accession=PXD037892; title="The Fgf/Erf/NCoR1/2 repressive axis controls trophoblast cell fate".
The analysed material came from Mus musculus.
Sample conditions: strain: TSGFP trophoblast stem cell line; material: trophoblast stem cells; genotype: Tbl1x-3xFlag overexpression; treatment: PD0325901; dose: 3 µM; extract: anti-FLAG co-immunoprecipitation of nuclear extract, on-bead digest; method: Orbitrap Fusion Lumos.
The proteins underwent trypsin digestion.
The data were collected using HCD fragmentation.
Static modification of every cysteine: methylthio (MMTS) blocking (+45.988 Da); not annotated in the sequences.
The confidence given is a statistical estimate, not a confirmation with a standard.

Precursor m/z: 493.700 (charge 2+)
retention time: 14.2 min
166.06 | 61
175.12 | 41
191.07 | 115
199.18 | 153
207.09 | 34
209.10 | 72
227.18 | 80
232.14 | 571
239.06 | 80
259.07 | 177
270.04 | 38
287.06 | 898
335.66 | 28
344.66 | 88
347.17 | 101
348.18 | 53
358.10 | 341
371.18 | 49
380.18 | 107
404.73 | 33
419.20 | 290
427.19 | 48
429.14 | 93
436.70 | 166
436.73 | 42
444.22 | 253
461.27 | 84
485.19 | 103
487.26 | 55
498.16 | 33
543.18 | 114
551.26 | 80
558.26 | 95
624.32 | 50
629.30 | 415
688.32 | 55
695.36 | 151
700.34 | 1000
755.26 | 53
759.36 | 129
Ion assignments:
y1 +R: 175.12
y2 +G: 232.14
y3 +N[Deamidated]: 347.17
y4 +P: 444.22
y5 +N: 558.26
y6 +A: 629.30
y7 +A: 700.34
y8²⁺ +H: 419.20
b2 +CH: 287.06
b3 +A: 358.10
b4 +A: 429.14
b5 +N: 543.18
b7 +PN[Deamidated]: 755.26
y4-NH3: 427.19
a2: 259.07
parent-NH3²⁺: 485.19
int HA: 209.10
Best match: CHAANPN[Deamidated]GR - confident
Modified residues: deamidation on N7; Molecular formula: C37H59N15O13S2; Calculated mass: 985.3858 Da; Matched intensity: 73%; Backbone bonds with an ion: 8 of 8; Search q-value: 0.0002; Protein match: Fibrinogen beta chain (Fgb, Q8K0E8); Protein positions: 427-435